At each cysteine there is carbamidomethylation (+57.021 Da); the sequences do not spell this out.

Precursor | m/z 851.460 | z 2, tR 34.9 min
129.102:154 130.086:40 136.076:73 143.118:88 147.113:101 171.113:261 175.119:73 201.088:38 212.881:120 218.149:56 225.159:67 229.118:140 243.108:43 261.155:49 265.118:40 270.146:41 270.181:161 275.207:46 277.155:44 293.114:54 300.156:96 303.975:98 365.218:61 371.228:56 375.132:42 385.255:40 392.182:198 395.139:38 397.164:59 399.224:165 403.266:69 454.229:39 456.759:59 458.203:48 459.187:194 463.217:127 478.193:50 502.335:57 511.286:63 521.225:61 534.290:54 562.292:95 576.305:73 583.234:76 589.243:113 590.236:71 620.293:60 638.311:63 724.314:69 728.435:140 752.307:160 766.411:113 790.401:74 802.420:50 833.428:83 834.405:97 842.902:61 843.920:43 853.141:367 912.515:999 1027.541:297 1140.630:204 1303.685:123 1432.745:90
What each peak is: y1 +K 147.11, y2 +K 275.21, y3 +Q 403.27, y4 +V 502.34, y6 +PE 728.44, y8 +PS 912.52, y8 2+ 456.76, y9 +D 1027.54, y10 +L 1140.63, y11 +Y 1303.69, y12 +E 1432.75, y13 2+ +V 766.41, b2 +VA 171.11, b3 +V 270.18, b4 +E 399.22, b5 +Y 562.29, b7 +LD 790.40, y1-H2O 129.10, y1-NH3 130.09, y3-H2O 385.26, a2 143.12, a4 371.23, a5 534.29, int(VE) 229.12, int(EY-CO) 265.12, int(YL) 277.16, int(EY) 293.11, int(AVE) 300.16, int(VEY) 392.18, int(PEVQ) 454.23, int(AVEY) 463.22, int(EYLD) 521.23, int(PSPEVQ) 638.31, immonium Y 136.08
Matches:
1. VAVEYLDPSPEVQKK	confident
Molecular formula: C77H124N18O25
Calculated monoisotopic mass: 1700.8985 Da
Share of listed intensity explained: 64%
Protein: Mitotic checkpoint protein BUB3 (BUB3, O43684)
Species: Homo sapiens
Neutral mass: 1700.905 Da
Stretches of unproven order: V1-A2, P8-S9, P10-E11

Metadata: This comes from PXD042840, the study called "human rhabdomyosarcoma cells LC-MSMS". Sample from Homo sapiens. Enzyme used for proteolysis: trypsin. Which instrument and fragmentation? Q Exactive HF and HCD.